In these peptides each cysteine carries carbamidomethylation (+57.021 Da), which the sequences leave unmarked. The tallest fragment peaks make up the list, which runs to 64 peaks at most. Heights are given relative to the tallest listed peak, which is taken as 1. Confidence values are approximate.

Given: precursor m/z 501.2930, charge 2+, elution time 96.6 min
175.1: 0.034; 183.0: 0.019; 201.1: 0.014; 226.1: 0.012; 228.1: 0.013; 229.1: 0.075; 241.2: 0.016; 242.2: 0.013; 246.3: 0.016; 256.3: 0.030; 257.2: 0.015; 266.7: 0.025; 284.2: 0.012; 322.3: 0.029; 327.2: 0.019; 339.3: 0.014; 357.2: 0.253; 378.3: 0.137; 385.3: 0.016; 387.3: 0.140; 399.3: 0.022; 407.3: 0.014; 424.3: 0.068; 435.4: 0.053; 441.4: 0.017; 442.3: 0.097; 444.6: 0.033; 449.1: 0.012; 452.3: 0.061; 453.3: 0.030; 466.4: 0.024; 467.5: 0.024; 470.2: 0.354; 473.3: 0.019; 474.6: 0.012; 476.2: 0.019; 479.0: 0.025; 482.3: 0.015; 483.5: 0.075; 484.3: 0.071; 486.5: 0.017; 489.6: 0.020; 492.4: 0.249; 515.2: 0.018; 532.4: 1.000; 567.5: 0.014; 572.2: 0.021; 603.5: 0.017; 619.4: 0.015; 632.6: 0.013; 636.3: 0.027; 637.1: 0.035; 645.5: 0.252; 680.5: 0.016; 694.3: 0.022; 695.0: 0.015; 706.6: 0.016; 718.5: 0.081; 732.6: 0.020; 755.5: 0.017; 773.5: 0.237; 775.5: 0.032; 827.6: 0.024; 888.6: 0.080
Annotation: 175.1 = y1, 229.1 = b2, 266.7 = y4^2+, 322.3 = y2, 357.2 = b3, 387.3 = y6^2+, 435.4 = y3, 442.3 = a4, 452.3 = b4-H2O, 470.2 = b4, 492.4 = p-H2O^2+, 532.4 = y4, 645.5 = y5, 773.5 = y6, 827.6 = b7, 888.6 = y7
Likeliest peptide: IDQLPLFR (99%)
Mods: none; Chemical formula: C47H76N12O12; Monoisotopic mass: 1000.5706 Da; Precursor mass error: +0.9 ppm; Share of listed intensity explained: 71%; Bond coverage: 7 of 7; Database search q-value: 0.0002; Source protein: Surfactin synthase subunit 1 (srfAA, P27206); Order not fixed by the main ion series: none

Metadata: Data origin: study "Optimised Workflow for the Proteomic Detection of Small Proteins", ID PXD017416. Species of origin: Bacillus subtilis subsp. subtilis str. 168. The sample: strain: 168 trp+; material: cells; extract: trypsin digest; method: LTQ Orbitrap Elite, CID. Cleavage enzyme: trypsin. Method used for fragmentation: CID. Fragment m/z values are accurate only to about 0.5.